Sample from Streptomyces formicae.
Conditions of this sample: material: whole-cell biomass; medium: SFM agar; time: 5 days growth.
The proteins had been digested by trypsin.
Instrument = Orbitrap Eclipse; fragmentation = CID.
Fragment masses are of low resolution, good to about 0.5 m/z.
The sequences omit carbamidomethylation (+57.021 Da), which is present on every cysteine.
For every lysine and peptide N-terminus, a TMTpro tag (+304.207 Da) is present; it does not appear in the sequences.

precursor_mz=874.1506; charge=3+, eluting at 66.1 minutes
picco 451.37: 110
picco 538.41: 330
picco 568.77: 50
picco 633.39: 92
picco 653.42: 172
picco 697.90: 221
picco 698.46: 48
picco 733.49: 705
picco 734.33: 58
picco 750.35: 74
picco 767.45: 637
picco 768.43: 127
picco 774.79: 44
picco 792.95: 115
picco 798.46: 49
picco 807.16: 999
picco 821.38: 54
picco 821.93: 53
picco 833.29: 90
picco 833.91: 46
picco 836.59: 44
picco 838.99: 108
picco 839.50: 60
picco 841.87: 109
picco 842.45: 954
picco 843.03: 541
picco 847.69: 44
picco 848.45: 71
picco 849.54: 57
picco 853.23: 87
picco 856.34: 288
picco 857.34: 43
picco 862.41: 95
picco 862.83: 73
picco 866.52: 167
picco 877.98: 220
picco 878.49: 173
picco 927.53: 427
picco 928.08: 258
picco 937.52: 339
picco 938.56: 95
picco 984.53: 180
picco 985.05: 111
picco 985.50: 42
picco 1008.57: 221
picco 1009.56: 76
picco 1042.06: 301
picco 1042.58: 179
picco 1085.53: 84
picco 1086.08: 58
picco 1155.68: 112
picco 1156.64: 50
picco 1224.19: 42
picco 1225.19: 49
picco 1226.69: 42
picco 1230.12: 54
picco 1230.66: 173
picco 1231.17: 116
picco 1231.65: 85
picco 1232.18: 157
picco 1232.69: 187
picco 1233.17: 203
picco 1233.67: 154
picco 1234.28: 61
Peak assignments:
m/z 451.37: y1
m/z 538.41: y2
m/z 653.42: y3
m/z 767.45: y4
m/z 866.52: y5
m/z 937.52: y6
m/z 1008.57: y7
m/z 1155.68: y8
m/z 1226.69: y9
m/z 836.59: b2
m/z 633.39: b6++
m/z 697.90: b7++
m/z 733.49: b8++
m/z 807.16: b9++
m/z 842.45: b10++
m/z 877.98: b11++
m/z 927.53: b12++
m/z 984.53: b13++
m/z 1042.06: b14++
m/z 1085.53: b15++
m/z 750.35: y4-NH3
m/z 848.45: y5-H2O
m/z 768.43: y4 iso1
m/z 938.56: y6 iso1
m/z 1009.56: y7 iso1
m/z 1156.64: y8 iso1
Proposed sequence: KVNGEEEAFAAVNDSK - secure, 99%
Modified residues: only the fixed ones; Calculated monoisotopic mass: 2619.4326 Da; Mass error: -1.0 ppm; Matched intensity: 62%; Protein match: Aldehyde dehydrogenase family protein (KY5_5834, A0A291QGX0); Position in protein: 391-406; Stretches of unproven order: K1-V2, N3-E6